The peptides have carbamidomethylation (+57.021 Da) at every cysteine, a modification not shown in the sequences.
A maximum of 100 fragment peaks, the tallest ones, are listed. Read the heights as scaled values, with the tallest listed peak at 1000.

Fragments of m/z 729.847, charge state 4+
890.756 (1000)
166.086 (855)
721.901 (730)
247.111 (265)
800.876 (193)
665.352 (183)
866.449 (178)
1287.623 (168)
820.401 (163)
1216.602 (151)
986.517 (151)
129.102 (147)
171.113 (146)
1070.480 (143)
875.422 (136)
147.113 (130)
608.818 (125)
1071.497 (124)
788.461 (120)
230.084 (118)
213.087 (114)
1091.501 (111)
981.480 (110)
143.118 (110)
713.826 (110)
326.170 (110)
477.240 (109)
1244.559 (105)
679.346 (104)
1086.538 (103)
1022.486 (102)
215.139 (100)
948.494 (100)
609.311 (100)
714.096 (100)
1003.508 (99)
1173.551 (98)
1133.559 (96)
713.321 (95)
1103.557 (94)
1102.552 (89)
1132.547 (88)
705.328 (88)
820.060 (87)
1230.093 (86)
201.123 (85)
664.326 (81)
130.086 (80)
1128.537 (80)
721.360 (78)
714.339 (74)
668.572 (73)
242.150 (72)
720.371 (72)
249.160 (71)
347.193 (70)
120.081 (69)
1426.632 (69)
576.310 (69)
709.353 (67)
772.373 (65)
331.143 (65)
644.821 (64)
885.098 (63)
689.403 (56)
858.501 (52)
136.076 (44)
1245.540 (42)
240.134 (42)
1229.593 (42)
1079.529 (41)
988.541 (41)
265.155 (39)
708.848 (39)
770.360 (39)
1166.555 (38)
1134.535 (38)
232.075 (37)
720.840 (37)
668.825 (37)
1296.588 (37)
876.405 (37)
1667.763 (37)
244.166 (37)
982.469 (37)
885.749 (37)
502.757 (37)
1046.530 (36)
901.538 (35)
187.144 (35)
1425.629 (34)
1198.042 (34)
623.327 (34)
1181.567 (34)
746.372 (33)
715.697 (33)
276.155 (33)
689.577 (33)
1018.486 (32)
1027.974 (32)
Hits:
1) VM[+15.9949]PDLYFYRDPEEIEKEEQAAAEK [99%]
PTMs: oxidation on M2
Chemical formula: C129H194N30O45S
Theoretical neutral mass: 2915.3535 Da
Cleavages seen: 12 of 23
Fragment matches: 147.113 (y1); 276.155 (y2); 347.193 (y3); 746.372 (y7); 875.422 (y8); 1003.508 (y9); 1132.547 (y10); 623.327 (y11++); 800.876 (y14++); 1091.501 (y18++); 1229.593 (y20++); 820.060 (y20+++); 890.756 (y22+++); 247.111 (b2); 129.102 (y1-H2O); 130.086 (y1-NH3); 326.170 (int(PDL)); 120.081 (imm F); 136.076 (imm Y); 820.401 (y20+++ isotope); 1133.559 (y10 isotope); 1230.093 (y20++ isotope)

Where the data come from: This sample is of Homo sapiens origin. The sample: run type: fraction series; strain: HEK293; material: cells; fraction: 06. The fragmentation method was HCD.